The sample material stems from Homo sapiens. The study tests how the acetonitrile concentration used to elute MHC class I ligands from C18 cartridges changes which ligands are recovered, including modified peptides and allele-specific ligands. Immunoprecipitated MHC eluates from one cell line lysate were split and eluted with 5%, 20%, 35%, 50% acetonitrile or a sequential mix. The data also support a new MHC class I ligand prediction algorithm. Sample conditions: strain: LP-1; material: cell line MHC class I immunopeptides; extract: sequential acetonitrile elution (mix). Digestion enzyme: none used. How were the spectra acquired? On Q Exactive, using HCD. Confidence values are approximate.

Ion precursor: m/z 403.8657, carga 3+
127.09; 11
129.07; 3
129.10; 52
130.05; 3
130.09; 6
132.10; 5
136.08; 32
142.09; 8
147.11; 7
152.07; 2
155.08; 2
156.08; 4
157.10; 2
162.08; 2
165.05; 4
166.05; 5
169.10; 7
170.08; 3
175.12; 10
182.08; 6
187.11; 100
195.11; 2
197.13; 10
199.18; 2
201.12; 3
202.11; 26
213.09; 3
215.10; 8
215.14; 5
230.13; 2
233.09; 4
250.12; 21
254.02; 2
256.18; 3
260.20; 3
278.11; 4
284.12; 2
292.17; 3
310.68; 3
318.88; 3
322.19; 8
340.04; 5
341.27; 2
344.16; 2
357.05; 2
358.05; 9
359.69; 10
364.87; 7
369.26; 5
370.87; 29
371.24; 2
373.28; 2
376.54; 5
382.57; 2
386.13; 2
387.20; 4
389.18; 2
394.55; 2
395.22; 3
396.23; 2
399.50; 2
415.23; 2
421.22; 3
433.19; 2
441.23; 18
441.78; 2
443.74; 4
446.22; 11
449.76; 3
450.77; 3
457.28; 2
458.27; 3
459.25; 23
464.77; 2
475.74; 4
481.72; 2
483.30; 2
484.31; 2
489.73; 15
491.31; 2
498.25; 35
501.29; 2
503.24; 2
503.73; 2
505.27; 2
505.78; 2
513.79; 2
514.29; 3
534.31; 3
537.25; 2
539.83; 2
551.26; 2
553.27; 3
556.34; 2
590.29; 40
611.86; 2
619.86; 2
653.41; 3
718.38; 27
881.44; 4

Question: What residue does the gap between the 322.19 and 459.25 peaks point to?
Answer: The gap amounts to 137.06; the matching residue is histidine (H) at residue mass 137.06.

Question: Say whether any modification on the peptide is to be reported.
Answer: None.

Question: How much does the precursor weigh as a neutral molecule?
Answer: 1208.575 Da [(m/z − 1.00728) × 3].

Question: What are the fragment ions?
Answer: 175.12 y1 +R, 322.19 y2 +F, 459.25 y3 +H, 230.13 y3++, 590.29 y4 +M, 718.38 y5 +K, 359.69 y5++, 881.44 y6 +Y, 441.23 y6++, 498.25 y7++ +N, 215.10 b2 +DV, 489.73 y7-NH3++, 187.11 a2, 250.12 int NY-CO, 278.11 int NY, 292.17 int YK, 505.27 int VNYK, 537.25 int NYKM, 136.08 immonium Y

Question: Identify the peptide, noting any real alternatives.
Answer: DVNYKMHFR (very strong, 99%)

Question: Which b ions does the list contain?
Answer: b2.

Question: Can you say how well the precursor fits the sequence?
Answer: m/z calculated: 403.8660. Resulting error: -0.7 ppm.